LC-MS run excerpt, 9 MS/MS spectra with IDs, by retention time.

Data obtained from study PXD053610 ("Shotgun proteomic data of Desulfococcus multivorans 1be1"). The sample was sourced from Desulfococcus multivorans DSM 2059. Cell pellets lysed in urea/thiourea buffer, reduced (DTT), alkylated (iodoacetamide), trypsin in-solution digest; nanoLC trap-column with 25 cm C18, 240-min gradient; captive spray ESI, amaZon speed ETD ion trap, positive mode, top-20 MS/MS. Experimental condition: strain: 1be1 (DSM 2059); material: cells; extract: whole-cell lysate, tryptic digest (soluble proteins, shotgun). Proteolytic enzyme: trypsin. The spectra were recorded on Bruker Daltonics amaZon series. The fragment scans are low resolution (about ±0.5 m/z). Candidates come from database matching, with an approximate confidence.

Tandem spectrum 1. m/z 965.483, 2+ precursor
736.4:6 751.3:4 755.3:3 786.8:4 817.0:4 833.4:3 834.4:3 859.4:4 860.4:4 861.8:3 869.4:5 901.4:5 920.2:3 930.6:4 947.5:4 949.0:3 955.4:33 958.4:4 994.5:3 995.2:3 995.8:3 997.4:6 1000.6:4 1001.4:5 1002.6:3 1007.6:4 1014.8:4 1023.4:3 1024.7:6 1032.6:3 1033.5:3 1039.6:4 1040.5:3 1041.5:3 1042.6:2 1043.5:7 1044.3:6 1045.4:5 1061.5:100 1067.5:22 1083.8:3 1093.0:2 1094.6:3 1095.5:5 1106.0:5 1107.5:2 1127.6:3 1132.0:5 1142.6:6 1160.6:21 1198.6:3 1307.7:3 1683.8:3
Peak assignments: 736.4 is y7, 869.4 is b9, 930.6 is y9, 1000.6 is b10, 1039.6 is b11-H2O, 1043.5 is y10-H2O, 1044.3 is y10-H2O 13C, 1061.5 is y10, 1142.6 is y11-H2O, 1160.6 is y11, 1307.7 is b13
Best hit: LVSEGANVVMGHIC(cam)SGATK, probability 0.90
Theoretical neutral mass: 1928.9448 Da
Cleavages seen: 5 of 18
From protein: Branched-chain amino acid ABC transporter periplasmic protein (dsmv_0753, S7UUK5)

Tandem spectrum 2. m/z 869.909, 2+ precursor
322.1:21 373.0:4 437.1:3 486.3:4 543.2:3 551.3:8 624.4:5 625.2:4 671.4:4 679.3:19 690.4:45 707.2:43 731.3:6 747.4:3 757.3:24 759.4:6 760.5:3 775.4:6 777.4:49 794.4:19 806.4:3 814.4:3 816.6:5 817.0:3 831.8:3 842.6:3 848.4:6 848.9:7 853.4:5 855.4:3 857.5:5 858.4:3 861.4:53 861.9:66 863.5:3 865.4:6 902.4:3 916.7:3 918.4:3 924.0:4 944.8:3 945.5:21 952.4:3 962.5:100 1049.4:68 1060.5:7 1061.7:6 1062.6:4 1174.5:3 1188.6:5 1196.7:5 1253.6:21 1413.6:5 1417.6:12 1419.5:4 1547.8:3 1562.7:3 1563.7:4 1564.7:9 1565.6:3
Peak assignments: 322.1 is y2, 437.1 is y3, 486.3 is b4, 543.2 is b5, 551.3 is y4, 679.3 is y5, 690.4 is b6, 707.2 is y12 2+, 757.3 is y13 2+, 759.4 is b7-H2O, 760.5 is b7-H2O 13C, 777.4 is b7, 794.4 is y6, 848.4 is y7-NH3, 861.4 is precursor-H2O 2+, 861.9 is precursor-NH3 2+, 865.4 is y7, 945.5 is b9, 962.5 is y8, 1049.4 is y9, 1060.5 is b10, 1188.6 is b11, 1253.6 is y11, 1413.6 is y12, 1417.6 is b13, 1547.8 is b14-NH3, 1564.7 is b14, 1565.6 is b14 13C
Best hit: IIVC(cam)GFSPADQNDFR, probability 0.99
Theoretical neutral mass: 1737.8145 Da
Cleavages seen: 13 of 14
From protein: Putative conserved protein UCP014543 (dsmv_1868, S7V5D5)

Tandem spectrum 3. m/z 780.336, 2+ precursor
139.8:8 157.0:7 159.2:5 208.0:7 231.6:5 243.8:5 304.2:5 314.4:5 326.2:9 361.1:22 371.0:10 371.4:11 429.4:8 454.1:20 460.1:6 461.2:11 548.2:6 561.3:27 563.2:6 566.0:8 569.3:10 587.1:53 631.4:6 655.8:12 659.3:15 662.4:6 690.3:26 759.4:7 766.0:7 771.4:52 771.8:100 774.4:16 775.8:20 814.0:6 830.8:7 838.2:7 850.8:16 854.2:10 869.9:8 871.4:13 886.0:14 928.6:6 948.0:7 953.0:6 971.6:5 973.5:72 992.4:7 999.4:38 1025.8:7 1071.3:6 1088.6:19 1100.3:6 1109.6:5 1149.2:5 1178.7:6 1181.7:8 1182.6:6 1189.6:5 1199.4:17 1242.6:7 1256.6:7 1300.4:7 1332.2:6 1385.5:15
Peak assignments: 157.0 is y1-H2O, 304.2 is y2, 361.1 is y3, 371.0 is b3, 454.1 is b4-H2O, 460.1 is y4, 561.3 is y5, 587.1 is b5, 659.3 is y11 2+, 690.3 is y6, 771.8 is precursor-H2O 2+, 973.5 is y8, 999.4 is b8, 1088.6 is y9, 1100.3 is b9, 1189.6 is y10, 1199.4 is b10, 1256.6 is b11, 1385.5 is b12
Best hit: (pyro)-QMQTDPWETVGER, probability 0.99
Theoretical neutral mass: 1558.6722 Da
Cleavages seen: 10 of 12
From protein: Small ribosomal subunit protein bS1 (dsmv_1445, S7U1X6)

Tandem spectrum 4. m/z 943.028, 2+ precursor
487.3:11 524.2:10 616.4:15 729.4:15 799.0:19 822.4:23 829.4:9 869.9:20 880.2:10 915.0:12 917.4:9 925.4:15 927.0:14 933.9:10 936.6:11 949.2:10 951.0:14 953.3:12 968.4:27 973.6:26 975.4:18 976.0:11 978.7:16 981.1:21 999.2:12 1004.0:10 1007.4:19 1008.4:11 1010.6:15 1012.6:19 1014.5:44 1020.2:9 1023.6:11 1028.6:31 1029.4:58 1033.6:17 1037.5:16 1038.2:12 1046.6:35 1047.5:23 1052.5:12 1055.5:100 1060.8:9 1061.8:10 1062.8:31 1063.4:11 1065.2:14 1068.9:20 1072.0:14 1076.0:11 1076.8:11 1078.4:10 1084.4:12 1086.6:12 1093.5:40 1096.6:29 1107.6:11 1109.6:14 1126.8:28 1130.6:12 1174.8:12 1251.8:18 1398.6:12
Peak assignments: 487.3 is y4, 616.4 is y5, 729.4 is y6, 822.4 is b7-NH3 or y14 2+, 917.4 is y8, 933.9 is precursor-H2O 2+, 968.4 is b8, 1037.5 is b9-H2O, 1046.6 is y9, 1047.5 is y9 13C, 1055.5 is b9, 1398.6 is b12
Best hit: LQQELVQESTLEQVLK, probability 0.99
Theoretical neutral mass: 1884.0204 Da
Cleavages seen: 6 of 15
From protein: ABC-type transporter, periplasmic subunit family 3 (dsmv_1479, S7U0E3)

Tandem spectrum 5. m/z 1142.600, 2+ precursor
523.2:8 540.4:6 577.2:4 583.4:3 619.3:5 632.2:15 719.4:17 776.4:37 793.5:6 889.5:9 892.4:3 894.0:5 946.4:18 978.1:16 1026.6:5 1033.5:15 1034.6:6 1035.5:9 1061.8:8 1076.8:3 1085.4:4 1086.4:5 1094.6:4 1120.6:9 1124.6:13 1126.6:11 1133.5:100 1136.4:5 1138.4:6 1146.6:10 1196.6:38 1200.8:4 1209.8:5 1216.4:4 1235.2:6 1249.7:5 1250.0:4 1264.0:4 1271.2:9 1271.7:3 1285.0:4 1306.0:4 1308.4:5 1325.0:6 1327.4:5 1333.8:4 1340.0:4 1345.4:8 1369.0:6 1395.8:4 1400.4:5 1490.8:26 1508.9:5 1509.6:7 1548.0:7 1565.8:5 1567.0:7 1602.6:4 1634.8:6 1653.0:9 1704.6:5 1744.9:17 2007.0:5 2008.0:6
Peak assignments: 523.2 is b5-NH3, 540.4 is b5, 619.3 is b6-H2O, 632.2 is y5, 719.4 is y6, 776.4 is y7, 793.5 is b8, 889.5 is y8, 946.4 is y9, 978.1 is y19 2+, 1033.5 is y10, 1034.6 is y10 13C, 1035.5 is y20 2+, 1120.6 is b11-H2O, 1133.5 is precursor-H2O 2+, 1146.6 is y11, 1395.8 is b14, 1490.8 is b15-H2O, 1508.9 is b15, 1565.8 is b16, 1634.8 is b17-H2O, 1653.0 is b17, 1744.9 is y17, 2007.0 is b20, 2008.0 is b20 13C
Best hit: NTNPLPGVMTILSGIGSPQEMK, probability 0.99
Theoretical neutral mass: 2283.1603 Da
Cleavages seen: 12 of 21
From protein: Aldehyde ferredoxin oxidoreductase (dsmv_2380, S7V1W3)

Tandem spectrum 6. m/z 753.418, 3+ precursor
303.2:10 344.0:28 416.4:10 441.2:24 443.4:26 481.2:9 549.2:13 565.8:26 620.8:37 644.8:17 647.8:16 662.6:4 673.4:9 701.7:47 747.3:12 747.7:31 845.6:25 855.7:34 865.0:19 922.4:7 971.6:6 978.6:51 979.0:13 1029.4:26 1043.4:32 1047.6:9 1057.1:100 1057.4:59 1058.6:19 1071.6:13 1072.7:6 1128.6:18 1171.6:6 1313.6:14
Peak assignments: 303.2 is y3, 416.4 is y4, 565.8 is y11 2+, 644.8 is y13 2+, 673.4 is b6, 701.7 is y14 2+, 747.3 is y7 or b15-H2O 2+, 747.7 is precursor-H2O 3+, 855.7 is b17-H2O 2+, 922.4 is b18 2+, 978.6 is b19 2+, 1047.6 is b21-H2O 2+, 1071.6 is b10, 1072.7 is b10 13C, 1128.6 is b11, 1313.6 is b13
Best hit: AMLEDIAILTGGQVVSEDIGVK, probability 0.90
Theoretical neutral mass: 2257.1875 Da
Cleavages seen: 8 of 21
From protein: Chaperonin GroEL (groEL, S7TX77)

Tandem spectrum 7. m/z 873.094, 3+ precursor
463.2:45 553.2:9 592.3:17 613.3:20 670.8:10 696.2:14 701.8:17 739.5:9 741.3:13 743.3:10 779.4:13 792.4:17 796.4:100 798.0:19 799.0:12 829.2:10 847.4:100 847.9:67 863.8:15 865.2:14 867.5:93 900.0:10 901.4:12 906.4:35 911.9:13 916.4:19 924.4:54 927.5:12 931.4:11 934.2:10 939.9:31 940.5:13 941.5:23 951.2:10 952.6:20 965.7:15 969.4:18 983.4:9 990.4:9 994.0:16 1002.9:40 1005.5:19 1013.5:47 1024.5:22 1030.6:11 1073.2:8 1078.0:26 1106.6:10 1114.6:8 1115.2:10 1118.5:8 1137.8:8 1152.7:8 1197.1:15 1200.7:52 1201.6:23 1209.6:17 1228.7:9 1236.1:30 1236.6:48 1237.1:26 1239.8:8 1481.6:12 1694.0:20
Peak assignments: 463.2 is y4, 592.3 is y5, 613.3 is b5, 739.5 is y6, 741.3 is b13 2+, 796.4 is y7, 798.0 is b14 2+, 847.4 is b15 2+, 867.5 is precursor-H2O 3+, 906.4 is y8-H2O, 924.4 is y8, 939.9 is b17 2+, 952.6 is b8, 994.0 is y18-H2O 2+, 1002.9 is y18 2+, 1005.5 is y9-H2O, 1013.5 is b18 2+, 1078.0 is b19 2+, 1118.5 is y10-H2O, 1152.7 is b10, 1200.7 is b21 2+, 1236.6 is b22 2+, 1481.6 is b13, 1694.0 is b15
Best hit: IIEQEPLELSEAELVQGFENMAK, probability 0.90
Theoretical neutral mass: 2616.2993 Da
Cleavages seen: 12 of 22
From protein: Trigger factor (tig, S7UND9)

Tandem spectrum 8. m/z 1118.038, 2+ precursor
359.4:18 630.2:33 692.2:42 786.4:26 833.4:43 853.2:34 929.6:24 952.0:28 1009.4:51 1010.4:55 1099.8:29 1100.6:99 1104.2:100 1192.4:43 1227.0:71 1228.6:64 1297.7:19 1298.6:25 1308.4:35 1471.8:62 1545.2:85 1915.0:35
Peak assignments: 359.4 is y3, 630.2 is y6, 833.4 is b6-H2O, 929.6 is y9, 1009.4 is b8, 1227.0 is y12, 1297.7 is y13, 1471.8 is y15
Best hit: FWWDESSAPVTSLVEAAIAR, probability 0.90
Theoretical neutral mass: 2234.1008 Da
Cleavages seen: 6 of 19
From protein: Flagellar assembly protein T N-terminal domain-containing protein (dsmv_1908, S7V5H4)

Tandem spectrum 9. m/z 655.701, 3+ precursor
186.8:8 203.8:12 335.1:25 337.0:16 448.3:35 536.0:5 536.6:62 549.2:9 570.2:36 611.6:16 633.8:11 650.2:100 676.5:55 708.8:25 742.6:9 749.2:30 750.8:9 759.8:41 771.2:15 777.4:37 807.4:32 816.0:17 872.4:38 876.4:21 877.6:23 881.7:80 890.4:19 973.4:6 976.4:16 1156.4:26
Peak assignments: 203.8 is y2, 335.1 is y3, 448.3 is y4, 536.0 is b10-H2O 2+, 549.2 is y5, 676.5 is y12 2+, 708.8 is b13 2+, 750.8 is b14-H2O 2+ or b14-NH3 2+, 759.8 is b14 2+, 816.0 is b15 2+, 872.4 is b16-H2O 2+ or b8-NH3, 876.4 is y8, 881.7 is b16 2+, 890.4 is y16 2+, 973.4 is b9-NH3
Best hit: VSNEALQFTVDVLTLMGK, probability 0.90
Theoretical neutral mass: 1964.0289 Da
Cleavages seen: 7 of 17
From protein: 3-hydroxyacyl-CoA dehydrogenase NAD-binding protein (dsmv_3638, S7T603)